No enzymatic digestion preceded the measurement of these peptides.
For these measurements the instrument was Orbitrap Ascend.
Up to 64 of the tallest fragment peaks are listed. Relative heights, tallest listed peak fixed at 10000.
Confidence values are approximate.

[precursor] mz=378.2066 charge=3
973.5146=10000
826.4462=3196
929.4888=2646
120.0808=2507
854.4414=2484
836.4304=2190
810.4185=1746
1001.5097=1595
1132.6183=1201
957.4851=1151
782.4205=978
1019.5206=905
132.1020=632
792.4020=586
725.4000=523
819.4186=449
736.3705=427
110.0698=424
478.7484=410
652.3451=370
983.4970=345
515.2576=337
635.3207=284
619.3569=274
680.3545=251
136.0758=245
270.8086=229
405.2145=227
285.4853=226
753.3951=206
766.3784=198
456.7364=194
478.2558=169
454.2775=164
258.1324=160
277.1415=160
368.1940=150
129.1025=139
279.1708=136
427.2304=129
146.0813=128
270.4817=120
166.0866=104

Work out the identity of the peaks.
| m/z | ion |
|---|---|
| 132.1020 | y(1)+ |
| 279.1708 | y(2)+ |
| 652.3451 | b(5)+ |
| 753.3951 | b(6)+ |
| 854.4414 | b(7)+ |
| 1001.5097 | b(8)+ |
| 619.3569 | y(5)-H2O+ |
| 277.1415 | b(2)-NH3+ |
| 635.3207 | b(5)-NH3+ |
| 736.3705 | b(6)-NH3+ |
| 368.1940 | b(6)-H2O++ |
| 836.4304 | b(7)-H2O+ |
| 983.4970 | b(8)-H2O+ |
| 725.4000 | a(6)+ |
| 826.4462 | a(7)+ |
| 973.5146 | a(8)+ |
| 110.0698 | immonium H |
| 120.0808 | immonium F |

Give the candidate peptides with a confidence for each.
HRAMRTTFL, probability 0.99

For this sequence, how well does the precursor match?
The m/z calculates to 378.2063, so the error is +0.7 ppm.

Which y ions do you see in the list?
y1 and y2.

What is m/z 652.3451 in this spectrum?
mz=652.3451; ion=b(5)+; description=the first 5 residues (HRAMR), charge 1+

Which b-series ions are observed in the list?
b5, b6, b7 and b8.